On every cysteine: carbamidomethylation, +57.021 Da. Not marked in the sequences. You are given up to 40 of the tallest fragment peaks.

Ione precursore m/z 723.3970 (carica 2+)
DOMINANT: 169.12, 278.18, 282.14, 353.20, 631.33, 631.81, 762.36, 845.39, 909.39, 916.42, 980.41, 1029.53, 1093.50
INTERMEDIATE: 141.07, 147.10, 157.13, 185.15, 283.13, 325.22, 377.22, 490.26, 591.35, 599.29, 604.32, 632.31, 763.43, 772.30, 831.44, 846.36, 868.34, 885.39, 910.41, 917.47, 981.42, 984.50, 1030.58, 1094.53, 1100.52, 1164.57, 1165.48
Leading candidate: LAPALAM[Oxidation]GNTLVMK (99%)
Modified residues: oxidation on M7
Explained intensity: 58%
Backbone bonds with an ion: 11 of 13
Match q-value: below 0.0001
Source protein: Aldehyde dehydrogenase (Acceptor) (Tery_2599, Q111M9)
Protein positions: 174-187
Protein's organism: Trichodesmium erythraeum
Marked peaks: 147.10 y(1), 157.13 a(2), 185.15 b(2), 278.18 y(2), 282.14 b(3), 325.22 a(4), 353.20 b(4), 377.22 y(3), 490.26 y(4), 591.35 y(5), 631.33 y(12)++, 762.36 y(7), 763.43 y(7) isotope, 909.39 y(8), 910.41 y(8) isotope, 980.41 y(9), 981.42 y(9) isotope, 1093.50 y(10), 1094.53 y(10) isotope, 1164.57 y(11), 1165.48 y(11) isotope

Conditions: Material from Trichodesmium erythraeum IMS101 was analysed. Sample details: strain: IMS101. Digestion enzyme: trypsin. The peptides were measured on Orbitrap Fusion. Fragment m/z values are accurate only to about 0.5.